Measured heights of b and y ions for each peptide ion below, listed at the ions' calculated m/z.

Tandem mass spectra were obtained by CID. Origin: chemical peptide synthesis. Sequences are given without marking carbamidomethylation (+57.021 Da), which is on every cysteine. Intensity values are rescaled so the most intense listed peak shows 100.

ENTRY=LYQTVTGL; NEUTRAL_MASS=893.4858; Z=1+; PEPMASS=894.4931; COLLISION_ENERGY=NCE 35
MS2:
* 277.155/5 [b_2]
* 290.171/3 [y_3]
* 405.213/22 [b_3]
* 490.287/10 [y_5]
* 506.261/17 [b_4]
* 605.329/100 [b_5]
* 618.346/13 [y_6]
* 706.377/60 [b_6]
* 763.398/38 [b_7]
* 781.409/6 [y_7]

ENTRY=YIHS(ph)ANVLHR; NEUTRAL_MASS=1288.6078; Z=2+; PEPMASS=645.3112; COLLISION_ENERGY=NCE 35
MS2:
* 277.155/3 [b_2]
* 312.178/19 [y_2]
* 326.628/2 [b_5^2]
* 355.209/2 [y_6^2]
* 383.650/2 [b_6^2]
* 414.214/39 [b_3]
* 425.262/34 [y_3]
* 438.708/2 [y_7^2]
* 489.726/3 [b_8^2]
* 507.237/100 [y_8^2]
* 524.330/10 [y_4]
* 563.779/5 [y_9^2]
* 581.212/11 [b_4]
* 638.373/18 [y_5]
* 709.410/19 [y_6]
* 766.292/6 [b_6]
* 865.360/17 [b_7]
* 876.409/26 [y_7]
* 978.444/11 [b_8]
* 1013.468/4 [y_8]
* 1115.503/9 [b_9]

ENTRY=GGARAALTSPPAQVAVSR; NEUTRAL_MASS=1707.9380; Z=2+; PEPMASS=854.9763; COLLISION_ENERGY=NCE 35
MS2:
* 262.151/3 [y_2]
* 342.188/16 [b_4]
* 361.219/4 [y_3]
* 393.217/3 [b_9^2]
* 413.226/5 [b_5]
* 432.257/9 [y_4]
* 441.743/2 [b_10^2]
* 462.767/3 [y_9^2]
* 484.263/9 [b_6]
* 490.270/3 [b_11^2]
* 525.788/4 [b_12^2]
* 531.325/10 [y_5]
* 589.817/12 [b_13^2]
* 597.347/11 [b_7]
* 613.349/3 [y_12^2]
* 639.352/17 [b_14^2]
* 648.867/2 [y_13^2]
* 659.383/7 [y_6]
* 674.870/15 [b_15^2]
* 684.386/2 [y_14^2]
* 698.394/20 [b_8]
* 724.404/17 [b_16^2]
* 730.421/7 [y_7]
* 762.436/9 [y_15^2]
* 767.920/27 [b_17^2]
* 785.426/50 [b_9]
* 797.955/7 [y_16^2]
* 826.466/2 [y_17^2]
* 827.473/25 [y_8]
* 882.479/2 [b_10]
* 924.526/100 [y_9]
* 979.532/2 [b_11]
* 1011.558/49 [y_10]
* 1050.569/11 [b_12]
* 1112.606/49 [y_11]
* 1178.628/12 [b_13]
* 1225.690/22 [y_12]
* 1277.696/13 [b_14]
* 1296.727/20 [y_13]
* 1348.733/5 [b_15]
* 1367.764/33 [y_14]
* 1447.802/9 [b_16]
* 1534.834/10 [b_17]

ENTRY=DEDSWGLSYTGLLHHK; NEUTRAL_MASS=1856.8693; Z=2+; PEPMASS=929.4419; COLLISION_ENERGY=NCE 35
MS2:
* 284.172/8 [y_2]
* 360.104/8 [b_3]
* 421.231/20 [y_3]
* 447.136/12 [b_4]
* 484.769/3 [y_8^2]
* 528.285/2 [y_9^2]
* 534.315/15 [y_4]
* 584.827/4 [y_10^2]
* 613.338/19 [y_11^2]
* 633.215/3 [b_5]
* 647.399/8 [y_5]
* 690.237/17 [b_6]
* 704.420/30 [y_6]
* 706.378/16 [y_12^2]
* 749.894/43 [y_13^2]
* 787.860/16 [b_14^2]
* 803.321/19 [b_7]
* 805.468/49 [y_7]
* 807.407/28 [y_14^2]
* 856.389/26 [b_15^2]
* 871.928/88 [y_15^2]
* 890.353/3 [b_8]
* 968.531/43 [y_8]
* 1053.416/4 [b_9]
* 1055.563/100 [y_9]
* 1154.464/4 [b_10]
* 1168.647/40 [y_10]
* 1211.485/2 [b_11]
* 1225.669/90 [y_11]
* 1324.569/6 [b_12]
* 1411.748/10 [y_12]
* 1437.653/7 [b_13]
* 1498.780/3 [y_13]
* 1574.712/21 [b_14]
* 1711.771/7 [b_15]

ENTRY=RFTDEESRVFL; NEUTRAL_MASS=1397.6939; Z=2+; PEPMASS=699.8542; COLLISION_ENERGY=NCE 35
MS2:
* 279.170/4 [y_2]
* 304.177/2 [b_2]
* 405.224/3 [b_3]
* 440.232/3 [y_7^2]
* 497.746/5 [y_8^2]
* 511.239/28 [b_8^2]
* 520.251/100 [b_4]
* 534.340/3 [y_4]
* 560.773/8 [b_9^2]
* 621.372/59 [y_5]
* 634.307/27 [b_10^2]
* 649.294/15 [b_5]
* 750.414/21 [y_6]
* 778.337/37 [b_6]
* 865.369/2 [b_7]
* 879.457/82 [y_7]
* 994.484/3 [y_8]
* 1095.532/4 [y_9]
* 1242.600/7 [y_10]

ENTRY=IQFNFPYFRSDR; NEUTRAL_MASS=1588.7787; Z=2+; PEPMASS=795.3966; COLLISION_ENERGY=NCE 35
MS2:
* 242.150/9 [b_2]
* 290.146/3 [y_2]
* 377.178/9 [y_3]
* 389.218/7 [b_3]
* 422.209/3 [y_6^2]
* 470.735/12 [y_7^2]
* 503.261/10 [b_4]
* 533.279/1 [y_4]
* 544.270/20 [y_8^2]
* 601.291/11 [y_9^2]
* 607.311/2 [b_9^2]
* 650.330/11 [b_5]
* 674.825/35 [y_10^2]
* 680.347/5 [y_5]
* 708.341/6 [b_11^2]
* 738.855/28 [y_11^2]
* 747.382/9 [b_6]
* 843.411/3 [y_6]
* 910.446/3 [b_7]
* 940.464/14 [y_7]
* 1057.514/3 [b_8]
* 1087.532/5 [y_8]
* 1201.575/3 [y_9]
* 1213.615/9 [b_9]
* 1300.647/2 [b_10]
* 1348.643/3 [y_10]
* 1415.674/100 [b_11]

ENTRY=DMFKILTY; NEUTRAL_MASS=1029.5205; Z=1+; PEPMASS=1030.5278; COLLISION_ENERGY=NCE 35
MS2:
* 394.143/12 [b_3]
* 522.238/21 [b_4]
* 635.322/80 [b_5]
* 637.392/8 [y_5]
* 748.406/100 [b_6]
* 784.460/9 [y_6]
* 849.454/91 [b_7]
* 915.501/11 [y_7]

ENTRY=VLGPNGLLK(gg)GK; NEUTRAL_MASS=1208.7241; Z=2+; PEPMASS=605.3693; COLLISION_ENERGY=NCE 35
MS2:
* 204.134/4 [y_2]
* 213.160/4 [b_2]
* 270.181/2 [b_3]
* 365.235/1 [y_6^2]
* 367.234/1 [b_4]
* 422.256/3 [y_7^2]
* 446.272/8 [y_3]
* 470.782/23 [y_8^2]
* 481.277/6 [b_5]
* 499.293/100 [y_9^2]
* 503.806/3 [b_9^2]
* 532.317/3 [b_10^2]
* 538.298/17 [b_6]
* 555.835/14 [y_10^2]
* 559.356/14 [y_4]
* 651.382/3 [b_7]
* 672.440/6 [y_5]
* 729.462/10 [y_6]
* 764.466/4 [b_8]
* 843.505/3 [y_7]
* 940.557/5 [y_8]
* 997.579/16 [y_9]
* 1006.604/7 [b_9]
* 1063.626/7 [b_10]

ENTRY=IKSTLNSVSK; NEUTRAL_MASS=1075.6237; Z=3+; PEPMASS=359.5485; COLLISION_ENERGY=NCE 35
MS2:
* 147.113/4 [y_1]
* 210.626/7 [y_4^2]
* 215.637/2 [b_4^2]
* 234.145/33 [y_2]
* 242.186/11 [b_2]
* 267.648/40 [y_5^2]
* 272.179/76 [b_5^2]
* 324.190/5 [y_6^2]
* 329.218/34 [b_3]
* 333.213/33 [y_3]
* 372.716/9 [b_7^2]
* 418.230/22 [y_8^2]
* 420.245/76 [y_4]
* 422.250/6 [b_8^2]
* 430.266/14 [b_4]
* 465.766/6 [b_9^2]
* 482.277/100 [y_9^2]
* 534.288/98 [y_5]
* 543.350/28 [b_5]
* 647.372/4 [y_6]
* 657.393/5 [b_6]
* 744.425/1 [b_7]

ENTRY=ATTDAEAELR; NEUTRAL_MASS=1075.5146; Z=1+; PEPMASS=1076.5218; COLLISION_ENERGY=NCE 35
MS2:
* 488.283/20 [y_4]
* 589.246/2 [b_6]
* 617.325/2 [y_5]
* 688.362/100 [y_6]
* 789.326/3 [b_8]
* 803.389/5 [y_7]
* 902.410/2 [b_9]
* 904.437/3 [y_8]